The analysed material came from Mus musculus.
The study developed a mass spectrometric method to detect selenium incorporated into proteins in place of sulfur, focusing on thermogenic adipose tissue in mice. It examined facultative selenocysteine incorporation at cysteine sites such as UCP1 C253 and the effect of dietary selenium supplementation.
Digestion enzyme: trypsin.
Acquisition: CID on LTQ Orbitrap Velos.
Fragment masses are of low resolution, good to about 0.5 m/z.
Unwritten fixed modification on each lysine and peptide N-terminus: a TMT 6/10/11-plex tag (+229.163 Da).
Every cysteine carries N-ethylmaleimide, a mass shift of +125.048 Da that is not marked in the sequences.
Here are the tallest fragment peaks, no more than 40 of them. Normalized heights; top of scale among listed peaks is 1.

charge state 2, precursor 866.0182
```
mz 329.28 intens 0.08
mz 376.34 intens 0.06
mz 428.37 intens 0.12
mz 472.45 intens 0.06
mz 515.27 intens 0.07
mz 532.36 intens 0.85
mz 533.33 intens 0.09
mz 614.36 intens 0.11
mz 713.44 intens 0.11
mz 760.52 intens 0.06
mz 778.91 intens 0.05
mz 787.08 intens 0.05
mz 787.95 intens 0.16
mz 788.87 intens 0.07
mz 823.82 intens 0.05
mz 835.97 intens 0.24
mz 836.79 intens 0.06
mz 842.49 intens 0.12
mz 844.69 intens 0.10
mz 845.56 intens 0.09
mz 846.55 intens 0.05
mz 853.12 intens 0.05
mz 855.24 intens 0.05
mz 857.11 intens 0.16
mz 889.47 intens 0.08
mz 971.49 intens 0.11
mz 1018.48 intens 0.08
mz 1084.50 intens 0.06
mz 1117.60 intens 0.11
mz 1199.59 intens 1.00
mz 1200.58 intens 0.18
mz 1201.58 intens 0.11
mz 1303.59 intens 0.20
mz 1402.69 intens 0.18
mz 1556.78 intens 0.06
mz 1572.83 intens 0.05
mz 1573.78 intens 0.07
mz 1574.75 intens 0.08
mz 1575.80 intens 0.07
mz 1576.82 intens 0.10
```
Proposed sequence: VVWVEELDKR 60%; or VVWVEEIDKR 35%
Leucine and isoleucine cannot be told apart here.
Explained peaks (best match): 329.28 b1, 428.37 b2, 515.27 y2-NH3, 532.36 y2, 533.33 y2 iso1, 614.36 b3, 713.44 b4, 760.52 y4, 778.91 b9^2, 842.49 b5, 857.11 precursor-H2O^2, 889.47 y5, 971.49 b6, 1018.48 y6, 1084.50 b7, 1117.60 y7, 1199.59 b8, 1200.58 b8 iso1, 1303.59 y8, 1402.69 y9, 1556.78 b9